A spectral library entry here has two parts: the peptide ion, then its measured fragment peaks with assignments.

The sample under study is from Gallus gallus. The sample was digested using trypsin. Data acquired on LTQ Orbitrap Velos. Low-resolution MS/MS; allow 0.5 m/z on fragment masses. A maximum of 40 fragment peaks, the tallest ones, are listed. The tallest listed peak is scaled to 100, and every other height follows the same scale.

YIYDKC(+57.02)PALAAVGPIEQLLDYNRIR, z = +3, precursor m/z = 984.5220
361.41; 2 y5²⁺
407.34; 2
555.32; 2 b4
567.22; 3
704.57; 2
721.48; 7 y5
722.61; 3 y5 13C
765.48; 2
794.16; 7
800.06; 4 y21³⁺
838.56; 2
843.53; 14 y14²⁺ or b6
844.47; 3
845.19; 2
879.18; 10 y15²⁺
892.74; 9 y23³⁺
914.75; 11 y16²⁺
915.58; 2
943.84; 2
1006.61; 4 y18²⁺
1007.74; 2
1034.69; 2
1046.02; 2 y19-H2O²⁺
1046.98; 2
1055.40; 100 y19²⁺
1056.25; 29
1126.82; 5
1127.73; 2
1135.34; 59 y20²⁺
1136.22; 22
1199.39; 14 y21²⁺
1200.21; 7
1256.95; 8 y22²⁺
1257.78; 5
1329.85; 2
1338.43; 11 y23²⁺
1339.42; 3
1388.88; 2
1389.80; 2
1570.89; 2
Match probability: 99%

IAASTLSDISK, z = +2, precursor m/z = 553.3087
185.09; 14 b2
256.21; 9 b3
373.33; 7 y7-H2O²⁺
440.32; 8
443.33; 11
452.07; 10
456.37; 13
462.21; 9 y4
478.65; 7
487.78; 10 y10-H2O²⁺
507.13; 6
521.34; 9
522.44; 7
526.44; 6
591.90; 6
603.44; 7
608.02; 31
615.18; 7
631.69; 9
636.50; 6
653.71; 8
659.76; 7
662.43; 45 y6
675.33; 7
709.33; 6
710.20; 11
745.10; 10
763.48; 24 y7
764.56; 7 y7 13C
766.66; 10
797.47; 6
814.48; 14
833.49; 7 y8-NH3
834.44; 8
850.55; 35 y8
885.58; 10
903.50; 9 y9-H2O
921.50; 100 y9
922.48; 20 y9 13C
992.56; 19 y10
Match probability: 99%

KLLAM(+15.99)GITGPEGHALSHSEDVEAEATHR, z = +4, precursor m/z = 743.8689
484.31; 25 y4
613.34; 35 y5
615.95; 20
647.67; 16
649.70; 15 b19³⁺
661.14; 25
666.54; 23
682.14; 37
684.38; 58 y6
685.38; 21 y6 13C
687.85; 100 b20³⁺ or b14-H2O²⁺
688.51; 65
691.27; 17
692.12; 16
697.12; 31 b14²⁺
710.76; 15
711.81; 45
764.01; 51 b22³⁺
787.39; 24
788.00; 44
791.09; 23 y14²⁺
801.16; 15
813.43; 56 y7
814.41; 17 y7 13C
826.61; 34 y15²⁺
830.69; 25 b24³⁺
850.53; 16
854.22; 15 b25³⁺
873.76; 22 y25³⁺
895.30; 15 y16²⁺
911.13; 32 y26³⁺
912.50; 24 y8
923.68; 15 y17²⁺
949.16; 34 y27³⁺
1027.57; 22 y9
1031.13; 33 b20²⁺
1032.18; 22
1036.65; 17 y19²⁺
1115.80; 34 y21²⁺
1145.34; 15 b22²⁺
Match probability: 99%